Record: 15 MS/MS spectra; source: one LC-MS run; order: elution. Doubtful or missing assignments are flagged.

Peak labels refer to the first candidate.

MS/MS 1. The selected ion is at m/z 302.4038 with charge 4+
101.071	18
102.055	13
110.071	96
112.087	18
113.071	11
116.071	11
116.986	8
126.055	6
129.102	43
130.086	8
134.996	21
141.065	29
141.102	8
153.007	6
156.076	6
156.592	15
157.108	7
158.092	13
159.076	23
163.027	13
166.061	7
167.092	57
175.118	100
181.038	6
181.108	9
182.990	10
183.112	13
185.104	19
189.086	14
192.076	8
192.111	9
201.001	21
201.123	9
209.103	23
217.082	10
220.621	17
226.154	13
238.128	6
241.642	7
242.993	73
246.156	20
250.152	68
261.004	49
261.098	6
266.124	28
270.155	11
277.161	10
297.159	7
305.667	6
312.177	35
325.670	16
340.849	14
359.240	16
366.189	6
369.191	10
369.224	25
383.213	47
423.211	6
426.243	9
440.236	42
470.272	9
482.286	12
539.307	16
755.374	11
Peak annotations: {"y1 +R": 175.118, "y2^2+ +H(cam)": 185.104, "y3 +A": 440.236, "y3^2+": 220.621, "y4 +V": 539.307, "y4^2+": 270.155, "y6 +SE": 755.374, "y8^3+ +HK": 340.849, "y1-H2O": 157.108, "y1-NH3": 158.092, "y3-NH3": 423.211, "y5-H2O^2+": 325.670, "y6-H2O^2+": 369.191, "a2": 159.076, "immonium E": 102.055, "immonium H": 110.071, "immonium R-NH3": 112.087}
Peptide candidates:
#1 DAHKSEVAH(cam)R, 40%
#2 DAHKSE(cam)VAHR, 15%
#3 DAH(cam)KSEVAHR, 5%
Same sequence; the site is what is uncertain.

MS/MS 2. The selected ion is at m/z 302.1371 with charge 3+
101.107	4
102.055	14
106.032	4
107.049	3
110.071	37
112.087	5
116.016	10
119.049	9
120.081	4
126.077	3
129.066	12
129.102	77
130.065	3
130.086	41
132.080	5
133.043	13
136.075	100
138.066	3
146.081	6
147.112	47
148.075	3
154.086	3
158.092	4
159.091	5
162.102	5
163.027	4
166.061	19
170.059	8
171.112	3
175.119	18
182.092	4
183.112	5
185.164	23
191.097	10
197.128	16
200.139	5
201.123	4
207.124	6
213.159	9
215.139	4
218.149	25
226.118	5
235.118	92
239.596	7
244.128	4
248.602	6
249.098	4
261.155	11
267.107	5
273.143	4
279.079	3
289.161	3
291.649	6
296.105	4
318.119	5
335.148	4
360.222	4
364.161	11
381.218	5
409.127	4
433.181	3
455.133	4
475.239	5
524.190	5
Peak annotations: {"y1 +K": 147.112, "y2 +A": 218.149, "b2 +PH": 235.118, "b3 +E": 364.161, "b4 +C(cam)": 524.190, "y1-H2O": 129.102, "y1-NH3": 130.086, "y2-H2O": 200.139, "y2-NH3": 201.123, "a2": 207.124, "int HE-H2O": 249.098, "int HE": 267.107, "immonium K": 101.107, "immonium E": 102.055, "immonium H": 110.071, "immonium C(cam)": 133.043, "immonium Y": 136.075}
Peptide candidates:
#1 PHEC(cam)YAK, 95%
Bonds covered: 5 of 6

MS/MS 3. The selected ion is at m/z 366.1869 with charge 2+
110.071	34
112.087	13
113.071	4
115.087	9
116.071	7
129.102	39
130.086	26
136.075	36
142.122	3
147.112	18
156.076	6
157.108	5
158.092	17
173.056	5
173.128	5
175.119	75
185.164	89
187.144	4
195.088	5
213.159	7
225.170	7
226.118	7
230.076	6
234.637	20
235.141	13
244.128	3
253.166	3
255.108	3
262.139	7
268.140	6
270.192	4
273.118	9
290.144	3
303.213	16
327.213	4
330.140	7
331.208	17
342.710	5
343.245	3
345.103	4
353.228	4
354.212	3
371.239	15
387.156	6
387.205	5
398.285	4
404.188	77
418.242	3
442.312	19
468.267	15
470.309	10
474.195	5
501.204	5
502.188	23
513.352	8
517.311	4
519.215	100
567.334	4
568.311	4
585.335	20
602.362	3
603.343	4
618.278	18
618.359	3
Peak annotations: no assignments
Peptide candidates: none found

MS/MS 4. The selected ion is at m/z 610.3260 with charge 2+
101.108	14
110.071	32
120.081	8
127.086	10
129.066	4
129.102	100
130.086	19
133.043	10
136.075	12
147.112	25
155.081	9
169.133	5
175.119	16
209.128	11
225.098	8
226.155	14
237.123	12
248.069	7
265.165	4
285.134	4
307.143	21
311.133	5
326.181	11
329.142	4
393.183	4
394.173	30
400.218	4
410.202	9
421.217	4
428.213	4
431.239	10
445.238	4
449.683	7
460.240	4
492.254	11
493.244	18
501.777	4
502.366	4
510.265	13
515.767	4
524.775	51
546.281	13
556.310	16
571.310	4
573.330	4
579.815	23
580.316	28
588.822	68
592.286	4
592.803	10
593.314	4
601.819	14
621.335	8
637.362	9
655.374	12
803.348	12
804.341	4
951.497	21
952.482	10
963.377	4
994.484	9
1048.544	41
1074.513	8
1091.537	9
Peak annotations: {"y1 +K": 147.112, "y2 +C(cam)": 307.143, "y3 +S": 394.173, "y4 +V": 493.244, "y5 +K": 621.335, "y9": 951.497, "y10 +P": 1048.544, "y10^2+": 524.775, "b3 +K(carb)PG": 326.181, "y1-H2O": 129.102, "y1-NH3": 130.086, "y10-H2O^2+": 515.767, "parent-NH3^2+": 601.819, "int PGSS": 329.142, "int PGSSV": 428.213, "int PGSSVK": 556.310, "immonium K": 101.108, "immonium C(cam)": 133.043}
Peptide candidates:
#1 K(carb)PGSSVKVSC(cam)K, 55%
#2 (carb)-KPGSSVKVSC(cam)K, 30%
Same sequence; the site is what is uncertain.

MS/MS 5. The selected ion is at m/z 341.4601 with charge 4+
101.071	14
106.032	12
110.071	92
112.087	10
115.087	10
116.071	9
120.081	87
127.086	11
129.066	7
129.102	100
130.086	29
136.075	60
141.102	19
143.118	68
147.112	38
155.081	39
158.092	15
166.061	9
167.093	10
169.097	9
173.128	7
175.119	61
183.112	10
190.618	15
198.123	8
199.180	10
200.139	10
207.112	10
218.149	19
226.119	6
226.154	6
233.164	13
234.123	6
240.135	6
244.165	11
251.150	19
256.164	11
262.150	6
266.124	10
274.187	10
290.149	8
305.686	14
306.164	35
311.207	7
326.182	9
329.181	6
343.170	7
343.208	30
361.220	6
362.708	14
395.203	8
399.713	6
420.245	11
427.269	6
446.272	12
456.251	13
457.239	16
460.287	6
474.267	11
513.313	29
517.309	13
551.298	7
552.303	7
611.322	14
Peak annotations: {"y1 +K": 147.112, "y2 +A": 218.149, "y4 +QQ": 474.267, "y5 +H": 611.322, "y5^2+": 306.164, "y6^2+ +L": 362.708, "b3 +(cam)-LKQ": 427.269, "y1-H2O": 129.102, "y1-NH3": 130.086, "y2-H2O": 200.139, "y3-NH3": 329.181, "y4-NH3": 457.239, "b2-H2O^2+": 141.102, "b5-H2O^2+": 311.207, "a1": 143.118, "immonium Q": 101.071, "immonium H": 110.071}
Peptide candidates:
#1 (cam)-LKQVLLHQQAK, 65%
#2 LK(cam)QVLLHQQAK, 5%
Same sequence; the site is what is uncertain.

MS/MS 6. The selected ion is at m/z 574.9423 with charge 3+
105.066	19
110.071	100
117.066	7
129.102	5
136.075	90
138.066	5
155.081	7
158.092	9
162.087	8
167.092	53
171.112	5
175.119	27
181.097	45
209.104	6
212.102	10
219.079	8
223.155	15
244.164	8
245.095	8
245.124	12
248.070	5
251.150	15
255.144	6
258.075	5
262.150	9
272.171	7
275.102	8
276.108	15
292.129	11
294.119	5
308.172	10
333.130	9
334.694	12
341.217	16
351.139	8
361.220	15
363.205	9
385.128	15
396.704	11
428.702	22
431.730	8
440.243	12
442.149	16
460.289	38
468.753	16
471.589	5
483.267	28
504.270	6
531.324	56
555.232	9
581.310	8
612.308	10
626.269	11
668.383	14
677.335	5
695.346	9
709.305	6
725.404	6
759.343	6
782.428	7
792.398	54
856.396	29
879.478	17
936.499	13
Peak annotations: {"y1 +R": 175.119, "y2 +S": 262.150, "y3 +V": 361.220, "y4 +V": 460.289, "y5 +A": 531.324, "y6 +H": 668.383, "y6^2+": 334.694, "y7 +N": 782.428, "y8 +P": 879.478, "y8^2+": 440.243, "b2 +SC(cam)": 248.070, "b3 +H(cam)": 442.149, "b4 +L": 555.232, "b5 +A": 626.269, "y1-NH3": 158.092, "y2-NH3": 245.124, "y8-NH3^2+": 431.730, "b6-CH4SO": 709.305, "int HAV": 308.172, "immonium H": 110.071}
Peptide candidates:
#1 SC(cam)H(cam)LAM(ox)APNHAVVSR, 60%
#2 (cam)-SC(cam)HLAM(ox)APNHAVVSR, 15%
Same sequence; the site is what is uncertain.

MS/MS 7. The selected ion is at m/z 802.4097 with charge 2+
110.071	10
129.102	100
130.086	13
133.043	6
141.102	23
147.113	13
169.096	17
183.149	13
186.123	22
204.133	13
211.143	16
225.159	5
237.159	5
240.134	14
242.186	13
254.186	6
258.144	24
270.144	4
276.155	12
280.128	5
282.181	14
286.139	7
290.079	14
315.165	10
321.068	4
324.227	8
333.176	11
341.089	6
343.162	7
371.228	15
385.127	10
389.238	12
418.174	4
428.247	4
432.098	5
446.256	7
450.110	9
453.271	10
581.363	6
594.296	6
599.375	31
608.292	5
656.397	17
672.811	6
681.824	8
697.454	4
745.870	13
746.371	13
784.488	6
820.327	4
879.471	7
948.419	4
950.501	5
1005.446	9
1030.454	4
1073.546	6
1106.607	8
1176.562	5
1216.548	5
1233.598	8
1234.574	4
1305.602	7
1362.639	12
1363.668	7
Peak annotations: {"y1 +K": 147.113, "y2 +E": 276.155, "y3 +L": 389.238, "y5 +PL": 599.375, "y6 +K(cam)": 784.488, "y8 +C(cam)E": 1073.546, "y9 +C(cam)": 1233.598, "y10 +E": 1362.639, "y10^2+": 681.824, "y11^2+ +K": 745.870, "b2 +LK": 242.186, "b3 +E": 371.228, "b6 +C(cam)C(cam)E": 820.327, "b7 +K(cam)": 1005.446, "b9^2+ +PL": 608.292, "y1-H2O": 129.102, "y1-NH3": 130.086, "y2-H2O": 258.144, "y5-H2O": 581.363, "y9-NH3": 1216.548, "y10-H2O^2+": 672.811, "b2-NH3": 225.159, "int PLL": 324.227, "int KEC(cam)": 418.174, "int EC(cam)C(cam)-H2O": 432.098, "int EC(cam)C(cam)": 450.110, "int PLLE": 453.271, "immonium C(cam)": 133.043, "y11^2+ isotope": 746.371}
Peptide candidates:
#1 LKEC(cam)C(cam)EK(cam)PLLEK, 70%

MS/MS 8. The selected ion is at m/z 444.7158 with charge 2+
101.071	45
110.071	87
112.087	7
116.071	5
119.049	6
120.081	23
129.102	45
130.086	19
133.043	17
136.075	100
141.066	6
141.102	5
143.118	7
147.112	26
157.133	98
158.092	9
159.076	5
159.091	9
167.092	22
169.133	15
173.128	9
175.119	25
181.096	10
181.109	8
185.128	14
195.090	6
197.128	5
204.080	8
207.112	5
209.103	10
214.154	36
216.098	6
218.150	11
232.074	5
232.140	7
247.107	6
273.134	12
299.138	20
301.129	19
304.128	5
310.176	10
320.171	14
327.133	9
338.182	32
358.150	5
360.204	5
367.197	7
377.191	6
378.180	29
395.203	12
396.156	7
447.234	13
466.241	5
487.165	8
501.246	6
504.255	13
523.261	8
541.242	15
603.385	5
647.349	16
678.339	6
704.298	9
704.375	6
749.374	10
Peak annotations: {"y1 +K": 147.112, "y2 +A": 218.150, "y3 +C(cam)": 378.180, "y4 +Y": 541.242, "y5 +Y": 704.298, "b2 +AL": 185.128, "y1-H2O": 129.102, "y1-NH3": 130.086, "a2": 157.133, "int YYC(cam)": 487.165, "immonium C(cam)": 133.043, "immonium Y": 136.075}
Peptide candidates:
#1 ALYYC(cam)AK, 90%
Bonds covered: 5 of 6

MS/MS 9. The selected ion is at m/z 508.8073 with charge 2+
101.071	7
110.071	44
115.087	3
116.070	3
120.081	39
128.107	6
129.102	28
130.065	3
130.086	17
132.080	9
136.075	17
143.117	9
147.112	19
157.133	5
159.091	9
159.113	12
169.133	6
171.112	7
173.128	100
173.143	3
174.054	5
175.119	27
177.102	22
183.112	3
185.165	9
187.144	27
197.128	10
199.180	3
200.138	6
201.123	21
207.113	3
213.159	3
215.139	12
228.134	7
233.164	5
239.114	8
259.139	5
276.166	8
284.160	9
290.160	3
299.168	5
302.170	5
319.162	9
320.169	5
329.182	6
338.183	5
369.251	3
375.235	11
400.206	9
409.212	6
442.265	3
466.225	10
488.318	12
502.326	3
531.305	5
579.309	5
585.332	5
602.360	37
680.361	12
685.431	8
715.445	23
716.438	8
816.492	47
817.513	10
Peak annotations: {"y1 +R": 175.119, "y2 +T": 276.166, "y3 +V": 375.235, "y4 +L": 488.318, "y5 +N": 602.360, "y6 +L": 715.445, "y7 +T": 816.492, "b2 +SL": 201.123, "b3 +T": 302.170, "y2-NH3": 259.139, "y5-NH3": 585.332, "b2-H2O": 183.112, "b3-H2O": 284.160, "a2": 173.128, "int TLN": 329.182, "int LTLN": 442.265}
Peptide candidates:
#1 SLTLNLVTR, 99%
Bonds covered: 7 of 8

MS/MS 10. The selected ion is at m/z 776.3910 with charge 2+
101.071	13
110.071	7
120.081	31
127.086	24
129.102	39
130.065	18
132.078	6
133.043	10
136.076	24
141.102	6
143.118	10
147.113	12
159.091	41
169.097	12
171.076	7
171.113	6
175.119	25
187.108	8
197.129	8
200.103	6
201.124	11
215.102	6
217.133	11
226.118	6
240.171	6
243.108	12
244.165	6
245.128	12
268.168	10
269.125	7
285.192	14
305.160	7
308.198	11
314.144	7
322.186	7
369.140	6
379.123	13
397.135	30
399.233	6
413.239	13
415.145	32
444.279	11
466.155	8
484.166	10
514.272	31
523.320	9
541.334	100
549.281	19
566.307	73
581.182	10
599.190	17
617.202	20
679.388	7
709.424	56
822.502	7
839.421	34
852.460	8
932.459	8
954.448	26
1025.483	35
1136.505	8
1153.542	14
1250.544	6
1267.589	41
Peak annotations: {"y1 +R": 175.119, "y2 +F": 322.186, "y4 +PF": 566.307, "y5 +I": 679.388, "y6 +C(cam)": 839.421, "y7 +D": 954.448, "y8 +A": 1025.483, "y9 +Q": 1153.542, "y10 +N": 1267.589, "b2 +IK(carb)": 285.192, "b3 +N": 399.233, "y2-NH3": 305.160, "y4-NH3": 549.281, "y9-NH3": 1136.505, "b2-NH3": 268.168, "int NQA": 314.144, "immonium Q": 101.071, "immonium F": 120.081, "immonium C(cam)": 133.043}
Peptide candidates:
#1 IK(carb)NQADC(cam)IPFFR, 45%
#2 (carb)-IKNQADC(cam)IPFFR, 40%
Same sequence; the site is what is uncertain.

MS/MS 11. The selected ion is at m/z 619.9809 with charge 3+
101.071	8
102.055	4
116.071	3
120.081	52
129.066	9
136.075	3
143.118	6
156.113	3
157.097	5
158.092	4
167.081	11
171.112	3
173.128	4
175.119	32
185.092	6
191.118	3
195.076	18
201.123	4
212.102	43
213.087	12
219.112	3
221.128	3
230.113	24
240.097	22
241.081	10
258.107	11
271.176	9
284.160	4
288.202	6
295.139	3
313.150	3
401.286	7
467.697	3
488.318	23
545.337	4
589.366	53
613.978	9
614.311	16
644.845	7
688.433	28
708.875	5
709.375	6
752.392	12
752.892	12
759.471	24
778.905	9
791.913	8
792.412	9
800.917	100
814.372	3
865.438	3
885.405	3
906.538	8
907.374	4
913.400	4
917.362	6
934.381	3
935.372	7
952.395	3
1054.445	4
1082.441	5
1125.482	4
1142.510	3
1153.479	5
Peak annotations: no assignments
Peptide candidates: no confident match

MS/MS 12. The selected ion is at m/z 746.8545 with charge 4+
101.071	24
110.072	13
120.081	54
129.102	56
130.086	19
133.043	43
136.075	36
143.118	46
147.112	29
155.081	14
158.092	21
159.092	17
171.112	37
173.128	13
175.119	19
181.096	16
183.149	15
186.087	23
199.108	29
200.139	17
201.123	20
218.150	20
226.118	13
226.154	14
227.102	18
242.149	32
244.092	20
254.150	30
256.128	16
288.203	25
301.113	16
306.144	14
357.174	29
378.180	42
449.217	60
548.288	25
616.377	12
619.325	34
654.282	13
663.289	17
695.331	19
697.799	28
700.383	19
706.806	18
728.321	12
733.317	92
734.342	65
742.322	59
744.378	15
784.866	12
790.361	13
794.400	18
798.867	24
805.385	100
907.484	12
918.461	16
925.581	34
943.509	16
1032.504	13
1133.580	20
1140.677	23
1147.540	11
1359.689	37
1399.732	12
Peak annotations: {"y1 +K": 147.112, "y2 +A": 218.150, "y3 +C(cam)": 378.180, "y4 +A": 449.217, "y5 +V": 548.288, "y6 +A": 619.325, "y7 +D": 734.342, "y8 +A": 805.385, "y9 +I": 918.461, "y10 +N": 1032.504, "y11 +D": 1147.540, "b2 +TP": 199.108, "b3 +G": 256.128, "b12^2+": 663.289, "b13^2+ +S": 706.806, "b14^2+ +A": 742.322, "b15^2+ +L": 798.867, "y1-H2O": 129.102, "y1-NH3": 130.086, "y2-H2O": 200.139, "y2-NH3": 201.123, "b2-H2O": 181.096, "b12-H2O^2+": 654.282, "b13-H2O^2+": 697.799, "b14-H2O^2+": 733.317, "b15-NH3^2+": 790.361, "a2": 171.112, "int PG": 155.081, "int NA-CO": 158.092, "int NA": 186.087, "int PGA": 226.118, "int LQ": 242.149, "int QD": 244.092, "int LQD": 357.174, "immonium Q": 101.071, "immonium H": 110.072, "immonium C(cam)": 133.043}
Peptide candidates:
#1 TPGAVNAC(cam)H(cam)LSC(cam)SALLQDNIADAVAC(cam)AK, 65%

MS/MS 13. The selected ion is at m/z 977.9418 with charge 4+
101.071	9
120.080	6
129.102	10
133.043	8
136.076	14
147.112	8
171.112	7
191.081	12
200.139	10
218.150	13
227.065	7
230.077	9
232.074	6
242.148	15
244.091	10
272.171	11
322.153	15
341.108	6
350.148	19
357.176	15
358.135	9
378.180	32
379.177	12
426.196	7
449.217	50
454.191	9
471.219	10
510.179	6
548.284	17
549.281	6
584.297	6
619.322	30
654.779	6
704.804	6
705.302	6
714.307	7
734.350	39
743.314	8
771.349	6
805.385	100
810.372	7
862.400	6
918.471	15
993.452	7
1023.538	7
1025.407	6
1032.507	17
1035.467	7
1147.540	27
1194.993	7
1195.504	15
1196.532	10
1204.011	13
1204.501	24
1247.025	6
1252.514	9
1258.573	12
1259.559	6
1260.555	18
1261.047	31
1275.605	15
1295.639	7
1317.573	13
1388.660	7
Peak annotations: {"y1 +K": 147.112, "y2 +A": 218.150, "y3 +C(cam)": 378.180, "y4 +A": 449.217, "y5 +V": 548.284, "y6 +A": 619.322, "y7 +D": 734.350, "y8 +A": 805.385, "y9 +I": 918.471, "y10 +N": 1032.507, "y11 +D": 1147.540, "y12 +Q": 1275.605, "b2 +YW": 350.148, "b3 +C(cam)": 510.179, "b21^2+": 1204.501, "b22^2+ +L": 1261.047, "b23^2+ +L": 1317.573, "b27^3+": 1035.467, "y1-H2O": 129.102, "y2-H2O": 200.139, "y12-NH3": 1258.573, "b22-NH3^2+": 1252.514, "a2": 322.153, "int AV": 171.112, "int ND": 230.077, "int AC(cam)": 232.074, "int LQ": 242.148, "int QD": 244.091, "int LQD": 357.176, "int QDN": 358.135, "int LQDN": 471.219, "immonium Q": 101.071, "immonium C(cam)": 133.043, "immonium Y": 136.076}
Peptide candidates:
#1 YWC(cam)NDGK(cm)TPGAVNAC(cam)HLSC(cam)SALLQDNIADAVAC(cam)AK, 40%

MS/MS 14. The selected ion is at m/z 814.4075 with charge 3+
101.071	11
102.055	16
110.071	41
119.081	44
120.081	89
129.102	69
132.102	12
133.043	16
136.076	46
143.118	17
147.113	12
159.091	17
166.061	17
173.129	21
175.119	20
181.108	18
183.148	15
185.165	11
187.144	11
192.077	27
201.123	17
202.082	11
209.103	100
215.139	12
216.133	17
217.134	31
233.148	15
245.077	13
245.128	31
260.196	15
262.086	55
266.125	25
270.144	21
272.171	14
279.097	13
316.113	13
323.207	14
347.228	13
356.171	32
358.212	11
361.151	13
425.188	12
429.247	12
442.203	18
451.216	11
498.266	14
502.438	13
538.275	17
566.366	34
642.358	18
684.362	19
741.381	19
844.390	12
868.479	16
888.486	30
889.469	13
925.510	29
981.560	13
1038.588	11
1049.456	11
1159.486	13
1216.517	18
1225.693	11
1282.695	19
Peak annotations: {"y1 +L": 132.102, "y2 +K": 260.196, "y3 +S": 347.228, "y6 +H(cam)AE": 741.381, "y8 +AI": 925.510, "y9 +I": 1038.588, "y11 +PF": 1282.695, "b2 +AH": 209.103, "b3 +F": 356.171, "b8": 844.390, "b11 +AED": 1159.486, "b4-H2O": 425.188, "b5-H2O": 538.275, "a2": 181.108, "int AED": 316.113, "int PFI": 358.212, "int PFIA": 429.247, "immonium E": 102.055, "immonium H": 110.071, "immonium F": 120.081}
Peptide candidates:
#1 AHFSISNSAEDPFIAIH(cam)AESKL, 15%
#2 AHFSISNSAE(cam)DPFIAIHAESKL, 10%
#3 AHFSISNSAEDPFIAIHAE(cam)SKL, 5%
Same sequence; the site is what is uncertain.

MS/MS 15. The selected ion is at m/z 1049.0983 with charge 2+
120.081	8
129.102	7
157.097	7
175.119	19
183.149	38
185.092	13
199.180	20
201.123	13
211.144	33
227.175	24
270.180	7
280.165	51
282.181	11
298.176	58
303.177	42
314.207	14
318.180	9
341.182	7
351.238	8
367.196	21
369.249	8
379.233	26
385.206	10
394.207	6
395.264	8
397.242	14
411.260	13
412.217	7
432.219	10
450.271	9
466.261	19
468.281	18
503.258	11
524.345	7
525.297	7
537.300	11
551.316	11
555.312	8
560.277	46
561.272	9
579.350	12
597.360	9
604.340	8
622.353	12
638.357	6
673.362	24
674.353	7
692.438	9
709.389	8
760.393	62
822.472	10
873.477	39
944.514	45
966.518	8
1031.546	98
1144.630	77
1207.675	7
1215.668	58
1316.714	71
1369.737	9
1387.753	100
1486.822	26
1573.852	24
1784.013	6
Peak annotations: {"y1 +R": 175.119, "y2 +Q": 303.177, "y3 +E": 432.219, "y4 +A": 503.258, "y5 +G": 560.277, "y6 +L": 673.362, "y7 +S": 760.393, "y8 +L": 873.477, "y9 +A": 944.514, "y10 +S": 1031.546, "y11 +L": 1144.630, "y12 +A": 1215.668, "y13 +T": 1316.714, "y14 +A": 1387.753, "y15 +V": 1486.822, "y16 +S": 1573.852, "b2 +LL": 227.175, "b3 +S": 314.207, "b4 +P": 411.260, "b5 +L": 524.345, "y14-H2O": 1369.737, "b7-H2O": 692.438, "a2": 199.180, "int SP-CO": 157.097, "int PL-CO": 183.149, "int SP": 185.092, "int LS": 201.123, "int PL": 211.144, "int LSP-H2O": 280.165, "int LSP": 298.176, "int SPLS": 385.206, "int PLSV": 397.242, "int PLSVA": 468.281}
Peptide candidates:
#1 LLSPLSVATALSALSLGAEQR, 99%
Bonds covered: 19 of 20

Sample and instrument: The study's record names Mycobacterium tuberculosis and Homo sapiens. Conditions of this sample: extract: FASP tryptic digest. Digestion was done with trypsin. Instrument: Q Exactive (fragmentation by HCD).